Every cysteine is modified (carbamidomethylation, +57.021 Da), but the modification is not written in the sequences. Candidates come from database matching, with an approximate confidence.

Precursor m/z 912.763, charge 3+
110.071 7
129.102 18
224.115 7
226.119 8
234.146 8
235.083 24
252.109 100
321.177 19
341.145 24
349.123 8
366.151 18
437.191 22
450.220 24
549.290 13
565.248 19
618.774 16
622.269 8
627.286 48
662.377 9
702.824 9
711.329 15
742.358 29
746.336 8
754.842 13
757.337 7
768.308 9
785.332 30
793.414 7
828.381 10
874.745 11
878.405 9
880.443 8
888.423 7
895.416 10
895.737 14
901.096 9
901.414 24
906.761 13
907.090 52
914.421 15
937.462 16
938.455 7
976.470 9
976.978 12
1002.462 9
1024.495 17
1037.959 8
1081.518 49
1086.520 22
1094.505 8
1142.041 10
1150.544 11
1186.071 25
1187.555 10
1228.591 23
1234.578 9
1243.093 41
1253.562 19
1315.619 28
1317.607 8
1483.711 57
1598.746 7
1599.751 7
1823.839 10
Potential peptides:
1. NHNAQGYKPQDPASFGSGSMLVESSK (0.99)
Chemical formula: C116H178N34O41S
Explained intensity: 90%
Backbone bonds with an ion: 22 of 25
Identified fragments:
234.146: y2
321.177: y3
450.220: y4
549.290: y5
662.377: y6
793.414: y7
880.443: y8
937.462: y9
1024.495: y10
1081.518: y11
1228.591: y12
1315.619: y13
1483.711: y15
742.358: y15(2+)
1598.746: y16
1823.839: y18
976.470: y19(2+)
1086.520: y21(2+)
1150.544: y22(2+)
1186.071: y23(2+)
1243.093: y24(2+)
874.745: y25(3+)
252.109: b2
366.151: b3
437.191: b4
565.248: b5
622.269: b6
785.332: b7
1253.562: b11
627.286: b11(2+)
711.329: b13(2+)
754.842: b14(2+)
828.381: b15(2+)
1037.959: b20(2+)
1094.505: b21(2+)
129.102: y1-18
1142.041: y22-17(2+)
1234.578: y24-17(2+)
235.083: b2-17
349.123: b3-17
768.308: b7-17
895.416: b8-18
618.774: b11-17(2+)
702.824: b13-17(2+)
746.336: b14-17(2+)
224.115: a2
757.337: a7
906.761: parent-18(3+)
907.090: parent-17(3+)
226.119: int(PQ)
341.145: int(PQD)
110.071: imm(H)
976.978: y19(2+) M+1
1599.751: y16 M+1

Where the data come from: The material is from Scophthalmus maximus. Experimental condition: material: liver lipid droplets; time: 48 hours post-injection; treatment: PBS injection (control). Digest: trypsin. Acquisition: HCD on Q Exactive HF.